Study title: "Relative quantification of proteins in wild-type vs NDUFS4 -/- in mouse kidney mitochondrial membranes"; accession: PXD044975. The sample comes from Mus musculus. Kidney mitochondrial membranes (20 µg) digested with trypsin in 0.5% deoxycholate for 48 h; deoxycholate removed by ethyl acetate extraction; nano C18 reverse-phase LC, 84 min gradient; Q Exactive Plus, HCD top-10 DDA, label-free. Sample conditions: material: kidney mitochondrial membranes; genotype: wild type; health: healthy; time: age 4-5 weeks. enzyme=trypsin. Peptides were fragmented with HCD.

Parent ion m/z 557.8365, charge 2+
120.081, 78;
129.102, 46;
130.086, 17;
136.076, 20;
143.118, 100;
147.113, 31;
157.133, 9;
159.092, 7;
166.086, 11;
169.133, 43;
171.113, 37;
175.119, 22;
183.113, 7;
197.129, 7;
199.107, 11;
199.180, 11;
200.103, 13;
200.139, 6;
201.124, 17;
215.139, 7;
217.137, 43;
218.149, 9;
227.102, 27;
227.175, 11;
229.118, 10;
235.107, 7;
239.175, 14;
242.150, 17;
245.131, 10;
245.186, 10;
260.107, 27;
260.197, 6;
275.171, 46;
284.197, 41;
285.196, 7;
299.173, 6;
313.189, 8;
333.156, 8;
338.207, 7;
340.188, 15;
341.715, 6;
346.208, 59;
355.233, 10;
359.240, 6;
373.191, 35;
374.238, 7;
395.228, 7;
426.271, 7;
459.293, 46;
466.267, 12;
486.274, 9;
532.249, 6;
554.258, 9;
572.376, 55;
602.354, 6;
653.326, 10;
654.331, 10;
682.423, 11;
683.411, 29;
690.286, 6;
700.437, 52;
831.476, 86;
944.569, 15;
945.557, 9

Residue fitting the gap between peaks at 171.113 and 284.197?
It works out to 113.084, which fits leucine or isoleucine (L/I) (residue mass 113.084).

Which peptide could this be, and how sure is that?
1. GLIMQLLAGAK | 99%

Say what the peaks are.
a2 143.118 | y8 831.476 | y4 346.208 | y6 572.376 | y7 700.437 | y3 275.171 | y1-H2O 129.102 | y5 459.293 | int(IM-CO) 217.137 | b3 284.197 | b2 171.113 | int(IMQ) 373.191 | y1 147.113 | y7-NH3 683.411 | int(MQ) 260.107 | y1-NH3 130.086 | int(QL) 242.150 | y2-NH3 201.124 | y9 944.569 | int(AGA) 200.103 | int(LI-CO) 199.180 | int(LI) 227.175 | int(IM) 245.131 | int(QLL) 355.233 | y2 218.149 | int(LIMQ) 486.274 | int(LAGA) 313.189 | int(QLLA) 426.271 | y2-H2O 200.139

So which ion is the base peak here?
The peak at m/z 143.118 is a2: the first 2 residues (GL), charge 1+, minus CO.